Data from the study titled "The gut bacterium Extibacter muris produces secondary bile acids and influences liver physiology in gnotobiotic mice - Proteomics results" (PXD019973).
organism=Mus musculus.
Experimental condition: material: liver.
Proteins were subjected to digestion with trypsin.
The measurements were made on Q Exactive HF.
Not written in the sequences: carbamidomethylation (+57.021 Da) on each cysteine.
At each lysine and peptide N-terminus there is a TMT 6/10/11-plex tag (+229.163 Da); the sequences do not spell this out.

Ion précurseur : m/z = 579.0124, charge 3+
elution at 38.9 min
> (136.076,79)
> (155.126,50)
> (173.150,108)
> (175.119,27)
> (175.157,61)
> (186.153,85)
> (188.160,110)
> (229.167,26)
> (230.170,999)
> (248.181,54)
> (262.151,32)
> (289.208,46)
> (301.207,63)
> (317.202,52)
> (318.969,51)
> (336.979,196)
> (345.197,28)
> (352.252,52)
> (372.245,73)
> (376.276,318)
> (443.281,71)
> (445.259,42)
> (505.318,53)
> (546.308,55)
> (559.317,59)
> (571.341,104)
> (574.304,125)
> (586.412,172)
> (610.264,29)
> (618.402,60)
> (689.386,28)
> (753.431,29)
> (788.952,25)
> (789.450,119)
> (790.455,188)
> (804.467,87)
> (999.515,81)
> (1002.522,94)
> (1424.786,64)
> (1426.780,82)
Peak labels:
230.17 → whole tag
289.21 → a_1
317.20 → b_1
376.28 → y_1
445.26 → b_2
505.32 → y_2
546.31 → a_3
559.32 → b_6++
574.30 → b_3
618.40 → y_3
804.47 → y_5
Likeliest peptide: SQEKGELEK
Certainty: 0.99
Modified residues: only the fixed ones
Theoretical neutral mass: 1734.0132 Da
Precursor error: +1.2 ppm
Species: Mus musculus
Precursor neutral mass: 1734.015 Da
Order not shown by the fragments: G5-E6